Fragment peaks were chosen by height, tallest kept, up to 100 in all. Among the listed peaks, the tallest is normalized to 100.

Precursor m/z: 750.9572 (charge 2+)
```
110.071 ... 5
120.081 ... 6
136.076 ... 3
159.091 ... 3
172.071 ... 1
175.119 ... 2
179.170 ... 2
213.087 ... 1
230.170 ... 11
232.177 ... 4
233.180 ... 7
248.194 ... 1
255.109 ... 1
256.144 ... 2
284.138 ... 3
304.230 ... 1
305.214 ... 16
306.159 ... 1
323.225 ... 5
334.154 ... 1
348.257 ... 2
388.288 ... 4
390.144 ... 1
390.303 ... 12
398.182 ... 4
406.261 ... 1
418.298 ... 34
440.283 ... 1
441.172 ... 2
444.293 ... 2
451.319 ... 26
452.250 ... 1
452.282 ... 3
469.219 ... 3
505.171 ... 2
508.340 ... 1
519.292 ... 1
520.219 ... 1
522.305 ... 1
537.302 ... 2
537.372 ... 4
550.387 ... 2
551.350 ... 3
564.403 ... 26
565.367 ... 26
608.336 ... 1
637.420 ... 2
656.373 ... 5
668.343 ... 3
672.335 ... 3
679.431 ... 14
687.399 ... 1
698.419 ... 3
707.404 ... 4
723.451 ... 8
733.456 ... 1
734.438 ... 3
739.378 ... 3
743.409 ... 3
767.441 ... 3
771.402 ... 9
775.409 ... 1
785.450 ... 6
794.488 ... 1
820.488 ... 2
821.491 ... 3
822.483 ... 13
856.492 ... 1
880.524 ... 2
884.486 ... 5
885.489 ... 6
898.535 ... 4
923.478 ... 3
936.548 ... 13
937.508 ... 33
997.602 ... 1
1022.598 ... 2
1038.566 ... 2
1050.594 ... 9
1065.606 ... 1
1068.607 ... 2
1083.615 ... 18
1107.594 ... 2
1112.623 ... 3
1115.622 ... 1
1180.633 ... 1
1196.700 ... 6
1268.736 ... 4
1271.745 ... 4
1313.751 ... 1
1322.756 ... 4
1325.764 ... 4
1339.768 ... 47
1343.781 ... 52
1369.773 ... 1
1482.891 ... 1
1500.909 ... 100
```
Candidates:
1. (+304.21)-LFWADLK(+304.21), 90%
PTMs: a TMTpro tag on the N-terminus and a TMTpro tag on K7 | Precursor mass error: +0.1 ppm | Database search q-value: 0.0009 | Source protein: Transferrin receptor protein 1 (Tfrc, Q99376) | Species: Rattus norvegicus | Observed mass: 1499.900 Da | Order taken from the database: W3-A4
Labelled peaks: 120.081 [immonium F], 159.091 [immonium W], 305.214 [tag ion], 390.303 [a1], 418.298 [b1], 451.319 [y1], 520.219 [int(FWAD)], 537.372 [a2], 564.403 [y2], 565.367 [b2], 679.431 [y3], 723.451 [a3], 794.488 [a4], 822.483 [b4], 936.548 [y5], 937.508 [b5], 1022.598 [a6], 1050.594 [b6], 1065.606 [y6-H2O], 1083.615 [y6], 1500.909 [precursor]

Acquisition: The specimen is from Rattus norvegicus. Conditions of this sample: material: hippocampus; time: aged (70 weeks old at start); tmt mix: ethanol gavage and water gavage rats; fraction: 21. Peptides were generated by digestion with trypsin. MS instrument: Q Exactive HF.